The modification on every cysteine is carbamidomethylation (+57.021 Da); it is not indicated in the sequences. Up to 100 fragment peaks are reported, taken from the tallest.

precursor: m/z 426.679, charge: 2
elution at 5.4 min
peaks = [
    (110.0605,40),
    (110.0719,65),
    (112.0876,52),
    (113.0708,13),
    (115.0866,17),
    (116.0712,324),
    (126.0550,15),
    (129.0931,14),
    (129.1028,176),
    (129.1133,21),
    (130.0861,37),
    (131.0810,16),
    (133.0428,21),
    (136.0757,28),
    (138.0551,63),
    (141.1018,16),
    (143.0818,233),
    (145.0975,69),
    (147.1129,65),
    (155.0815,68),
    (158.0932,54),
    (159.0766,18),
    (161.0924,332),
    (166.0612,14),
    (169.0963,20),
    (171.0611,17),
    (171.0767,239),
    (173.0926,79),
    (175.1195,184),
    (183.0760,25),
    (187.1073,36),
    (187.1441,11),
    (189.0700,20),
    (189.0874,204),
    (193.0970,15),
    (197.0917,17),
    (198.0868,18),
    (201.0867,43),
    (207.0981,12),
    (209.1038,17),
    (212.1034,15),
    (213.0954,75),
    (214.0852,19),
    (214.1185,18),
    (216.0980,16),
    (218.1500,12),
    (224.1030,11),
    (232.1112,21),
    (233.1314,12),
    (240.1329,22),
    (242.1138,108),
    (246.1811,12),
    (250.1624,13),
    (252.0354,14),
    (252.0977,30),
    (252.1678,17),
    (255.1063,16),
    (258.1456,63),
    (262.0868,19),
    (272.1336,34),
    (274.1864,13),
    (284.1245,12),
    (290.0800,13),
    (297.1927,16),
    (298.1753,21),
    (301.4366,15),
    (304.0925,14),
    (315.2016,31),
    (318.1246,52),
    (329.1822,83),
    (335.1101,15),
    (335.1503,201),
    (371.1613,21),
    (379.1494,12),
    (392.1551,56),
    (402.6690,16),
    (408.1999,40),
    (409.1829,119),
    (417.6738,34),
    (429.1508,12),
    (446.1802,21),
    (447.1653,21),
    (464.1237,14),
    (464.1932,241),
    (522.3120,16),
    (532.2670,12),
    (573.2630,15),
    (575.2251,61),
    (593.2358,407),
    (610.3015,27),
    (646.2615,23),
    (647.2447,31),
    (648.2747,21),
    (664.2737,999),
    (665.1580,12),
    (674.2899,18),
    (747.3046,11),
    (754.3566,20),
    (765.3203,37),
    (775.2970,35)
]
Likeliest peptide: STAEECR
Match confidence: 99%
Modifications: only the fixed ones | Elemental formula: C31H53N11O15S | Calculated monoisotopic mass: 851.3443 Da | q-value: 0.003 | Precursor neutral mass: 851.343 Da | Peptide ends: one end was not made by the enzyme | Order taken from the database: none
Matched peaks: 112.0876 -> imm(R-NH3) | 129.1133 -> imm(R) | 133.0428 -> imm(C(cam)) | 145.0975 -> internal TA-CO | 155.0815 -> internal TA-H2O | 158.0932 -> y1-NH3 | 161.0924 -> a2 | 171.0767 -> b2-H2O | 173.0926 -> internal TA | 175.1195 -> y1 | 183.0760 -> internal AE-H2O | 189.0874 -> b2 | 201.0867 -> internal AE | 242.1138 -> b3-H2O | 262.0868 -> internal EC-CO | 290.0800 -> internal EC | 318.1246 -> y2-NH3 | 335.1503 -> y2 | 371.1613 -> b4-H2O | 417.6738 -> precursor-H2O(2+) | 446.1802 -> y3-H2O | 447.1653 -> y3-NH3 | 464.1932 -> y3 | 575.2251 -> y4-H2O | 593.2358 -> y4 | 646.2615 -> y5-H2O | 647.2447 -> y5-NH3 | 664.2737 -> y5 | 747.3046 -> y6-H2O | 765.3203 -> y6

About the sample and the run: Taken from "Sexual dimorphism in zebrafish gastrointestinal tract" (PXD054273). organism=Danio rerio. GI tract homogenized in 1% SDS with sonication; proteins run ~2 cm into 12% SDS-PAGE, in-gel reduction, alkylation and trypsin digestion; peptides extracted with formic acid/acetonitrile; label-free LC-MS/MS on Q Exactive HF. Experimental condition: material: gastrointestinal tract. Digested with trypsin. Spectra from Q Exactive HF, fragmentation method HCD.